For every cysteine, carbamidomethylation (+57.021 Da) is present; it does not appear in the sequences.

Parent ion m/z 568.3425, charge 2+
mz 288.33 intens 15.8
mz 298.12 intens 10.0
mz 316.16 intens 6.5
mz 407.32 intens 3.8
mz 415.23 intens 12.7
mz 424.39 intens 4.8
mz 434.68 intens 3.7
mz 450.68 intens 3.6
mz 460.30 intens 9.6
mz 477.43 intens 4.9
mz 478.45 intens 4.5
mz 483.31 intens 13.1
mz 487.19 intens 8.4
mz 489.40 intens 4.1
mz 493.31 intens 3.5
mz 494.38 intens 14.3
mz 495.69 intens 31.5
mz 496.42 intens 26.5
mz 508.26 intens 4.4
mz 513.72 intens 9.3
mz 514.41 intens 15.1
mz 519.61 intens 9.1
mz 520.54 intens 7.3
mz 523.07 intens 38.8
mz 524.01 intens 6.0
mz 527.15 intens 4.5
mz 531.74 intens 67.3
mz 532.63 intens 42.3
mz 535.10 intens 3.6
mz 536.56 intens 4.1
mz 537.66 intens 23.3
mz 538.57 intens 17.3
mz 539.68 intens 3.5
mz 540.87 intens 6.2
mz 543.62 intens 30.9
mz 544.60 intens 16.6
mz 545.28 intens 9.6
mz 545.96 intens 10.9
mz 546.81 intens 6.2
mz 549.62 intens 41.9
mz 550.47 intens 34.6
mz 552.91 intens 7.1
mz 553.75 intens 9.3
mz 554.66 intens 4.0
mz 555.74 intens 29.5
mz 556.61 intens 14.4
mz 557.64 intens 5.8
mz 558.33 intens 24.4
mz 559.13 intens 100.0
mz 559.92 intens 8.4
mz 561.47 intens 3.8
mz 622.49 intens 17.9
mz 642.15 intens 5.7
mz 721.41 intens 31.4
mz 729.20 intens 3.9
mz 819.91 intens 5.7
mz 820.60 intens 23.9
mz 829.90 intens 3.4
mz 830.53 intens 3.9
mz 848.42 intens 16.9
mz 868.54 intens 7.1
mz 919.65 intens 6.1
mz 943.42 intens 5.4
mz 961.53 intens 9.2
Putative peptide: DTVVVQSLIR(+6.02)
Assignment confidence: 99%
Modified residues: a heavy SILAC label on R10
Elemental formula: C43[13C]6H88N14O16
Monoisotopic mass: 1134.6704 Da
Share of listed intensity explained: 32%
Precursor neutral mass: 1134.670 Da
Order not fixed by the main ion series: D1-T2, L8-R10
Ions assigned: 288.33 [a3], 298.12 [b3-H2O], 316.16 [b3], 407.32 [y3], 415.23 [b4], 460.30 [y8++], 477.43 [y4-NH3], 494.38 [y4], 496.42 [b5-H2O], 514.41 [b5], 559.13 [p-H2O++], 622.49 [y5], 721.41 [y6], 820.60 [y7], 919.65 [y8]

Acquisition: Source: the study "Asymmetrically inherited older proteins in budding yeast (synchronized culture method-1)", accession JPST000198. The origin of the sample is Saccharomyces cerevisiae. Experimental condition: material: daughter cells; treatment: alpha-factor synchronization; time: one cell cycle after G1 release; fraction: fraction 7. Digested with trypsin. The mass spectrometer was LTQ Orbitrap. Fragment tolerance: 0.5 m/z.